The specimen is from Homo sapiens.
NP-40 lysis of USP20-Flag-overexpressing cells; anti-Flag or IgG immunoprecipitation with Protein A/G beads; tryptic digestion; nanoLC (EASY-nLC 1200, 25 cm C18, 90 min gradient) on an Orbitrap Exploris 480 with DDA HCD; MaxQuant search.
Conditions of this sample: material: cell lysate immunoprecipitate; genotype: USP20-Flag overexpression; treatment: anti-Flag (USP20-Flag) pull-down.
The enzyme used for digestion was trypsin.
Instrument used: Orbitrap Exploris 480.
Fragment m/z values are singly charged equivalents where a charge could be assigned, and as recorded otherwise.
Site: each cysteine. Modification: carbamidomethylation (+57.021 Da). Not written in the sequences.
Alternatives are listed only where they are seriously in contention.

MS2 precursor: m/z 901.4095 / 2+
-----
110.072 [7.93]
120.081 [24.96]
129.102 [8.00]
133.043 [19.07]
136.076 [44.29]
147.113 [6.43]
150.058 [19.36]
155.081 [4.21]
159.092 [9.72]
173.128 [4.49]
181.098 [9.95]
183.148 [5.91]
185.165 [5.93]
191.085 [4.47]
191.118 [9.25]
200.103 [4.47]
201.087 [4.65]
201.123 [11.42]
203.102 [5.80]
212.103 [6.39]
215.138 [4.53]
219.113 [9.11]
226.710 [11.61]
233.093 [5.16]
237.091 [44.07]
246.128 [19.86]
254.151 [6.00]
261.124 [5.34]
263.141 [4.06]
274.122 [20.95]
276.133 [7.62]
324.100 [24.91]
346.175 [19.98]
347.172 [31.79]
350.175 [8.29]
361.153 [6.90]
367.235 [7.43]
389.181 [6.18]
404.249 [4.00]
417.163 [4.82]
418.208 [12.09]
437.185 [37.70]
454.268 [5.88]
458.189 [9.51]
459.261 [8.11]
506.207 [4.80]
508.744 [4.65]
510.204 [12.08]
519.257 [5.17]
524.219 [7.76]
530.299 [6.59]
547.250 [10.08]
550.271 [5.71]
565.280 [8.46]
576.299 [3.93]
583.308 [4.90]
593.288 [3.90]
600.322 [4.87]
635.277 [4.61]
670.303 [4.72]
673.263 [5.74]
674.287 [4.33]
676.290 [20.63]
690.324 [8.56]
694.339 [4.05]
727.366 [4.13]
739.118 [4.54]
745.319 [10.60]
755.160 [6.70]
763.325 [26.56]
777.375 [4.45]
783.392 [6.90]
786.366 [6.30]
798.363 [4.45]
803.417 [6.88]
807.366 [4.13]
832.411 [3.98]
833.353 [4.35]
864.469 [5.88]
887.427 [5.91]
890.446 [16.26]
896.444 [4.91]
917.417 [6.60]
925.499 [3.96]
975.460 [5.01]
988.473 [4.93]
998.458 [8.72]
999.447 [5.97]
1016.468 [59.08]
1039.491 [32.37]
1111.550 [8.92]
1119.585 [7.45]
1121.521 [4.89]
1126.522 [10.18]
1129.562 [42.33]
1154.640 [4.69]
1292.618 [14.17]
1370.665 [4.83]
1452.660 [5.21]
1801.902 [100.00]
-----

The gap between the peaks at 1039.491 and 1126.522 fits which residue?
The gap amounts to 87.031; the matching residue is serine (S) at residue mass 87.032.

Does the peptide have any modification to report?
None to report.

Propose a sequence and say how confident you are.
1. AFQAEESPGVIYCISM | 99%

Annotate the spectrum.
y1 150.058, y2 237.091, y3 350.175, y4 510.204, y5 673.263, y9 1039.491, y10 1126.522, b2 219.113, b3 347.172, b4 418.208, b5 547.250, b6 676.290, b7 763.325, b10 1016.468, b11 1129.562, b12 1292.618, b13 1452.660, b7-H2O 745.319, b10-H2O 998.458, b10-NH3 999.447, b11-H2O 1111.550, a2 191.118, a5 519.257, a10 988.473, int PG 155.081, int IS-CO 173.128, int QA 200.103, int AE 201.087, int IS 201.123, int CI-CO 246.128, int PGV 254.151, int CI 274.122, int FQ 276.133, int YC 324.100, int CIS 361.153, int PGVI 367.235, int AEES 417.163, int IYC 437.185, int QAEE 458.189, int YCIS 524.219, int PGVIY 530.299, int IYCI 550.271, int PGVIYC 690.324, immonium F 120.081, immonium C(cam) 133.043, immonium Y 136.076